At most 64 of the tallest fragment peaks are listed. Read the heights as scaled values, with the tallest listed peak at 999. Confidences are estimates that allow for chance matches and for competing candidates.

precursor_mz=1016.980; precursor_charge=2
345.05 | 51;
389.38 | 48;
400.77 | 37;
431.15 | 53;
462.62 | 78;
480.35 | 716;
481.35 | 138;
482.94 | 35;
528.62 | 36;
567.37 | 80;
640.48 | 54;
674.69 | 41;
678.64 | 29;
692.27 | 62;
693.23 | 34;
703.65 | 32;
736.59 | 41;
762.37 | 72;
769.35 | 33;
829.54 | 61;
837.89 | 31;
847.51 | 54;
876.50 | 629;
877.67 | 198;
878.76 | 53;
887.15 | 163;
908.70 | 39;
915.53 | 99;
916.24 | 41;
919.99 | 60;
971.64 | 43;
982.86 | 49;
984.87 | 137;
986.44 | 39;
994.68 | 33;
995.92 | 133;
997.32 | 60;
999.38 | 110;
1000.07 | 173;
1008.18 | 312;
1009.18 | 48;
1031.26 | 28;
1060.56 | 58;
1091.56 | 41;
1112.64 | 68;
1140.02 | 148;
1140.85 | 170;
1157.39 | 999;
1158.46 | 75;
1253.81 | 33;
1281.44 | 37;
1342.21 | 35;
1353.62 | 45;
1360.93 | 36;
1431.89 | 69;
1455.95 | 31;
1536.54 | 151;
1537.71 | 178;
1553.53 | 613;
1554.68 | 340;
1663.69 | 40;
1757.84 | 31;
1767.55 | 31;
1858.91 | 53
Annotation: -
Hits: no peptide assigned

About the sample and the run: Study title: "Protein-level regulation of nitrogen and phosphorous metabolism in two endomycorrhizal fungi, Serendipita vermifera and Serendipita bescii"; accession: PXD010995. Sample species: Serendipita vermifera MAFF 305830. Sample details: method: 2D LC-MS/MS, LTQ Orbitrap. Protease used: trypsin. MS2 resolution: low (0.5 m/z tolerance).